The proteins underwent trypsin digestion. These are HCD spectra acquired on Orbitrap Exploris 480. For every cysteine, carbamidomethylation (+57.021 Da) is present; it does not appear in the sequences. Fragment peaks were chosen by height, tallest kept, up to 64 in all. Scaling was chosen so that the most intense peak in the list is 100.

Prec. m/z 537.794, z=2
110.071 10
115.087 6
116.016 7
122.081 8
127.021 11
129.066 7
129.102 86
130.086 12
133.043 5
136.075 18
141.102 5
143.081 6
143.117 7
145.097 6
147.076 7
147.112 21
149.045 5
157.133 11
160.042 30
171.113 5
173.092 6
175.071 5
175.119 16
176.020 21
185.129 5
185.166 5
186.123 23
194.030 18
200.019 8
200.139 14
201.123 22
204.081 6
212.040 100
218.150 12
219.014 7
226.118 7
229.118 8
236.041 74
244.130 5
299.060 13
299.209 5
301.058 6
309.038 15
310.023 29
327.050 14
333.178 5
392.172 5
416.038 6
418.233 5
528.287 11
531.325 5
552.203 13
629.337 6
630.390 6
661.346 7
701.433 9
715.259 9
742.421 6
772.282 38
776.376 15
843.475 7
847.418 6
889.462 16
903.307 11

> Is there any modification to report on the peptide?
No, none to report.

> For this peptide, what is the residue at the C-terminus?
Lysine, symbol K.

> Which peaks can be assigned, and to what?
129.102: y1-18, 130.086: y1-17, 147.112: y1, 186.123: b2, 200.139: y2-18, 201.123: y2-17, 218.150: y2, 299.209: b3, 333.178: y3, 629.337: b6, 661.346: y6, 742.421: b7, 776.376: y7, 889.462: y8

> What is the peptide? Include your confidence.
GKIDTNLDAK (prob. 0.99)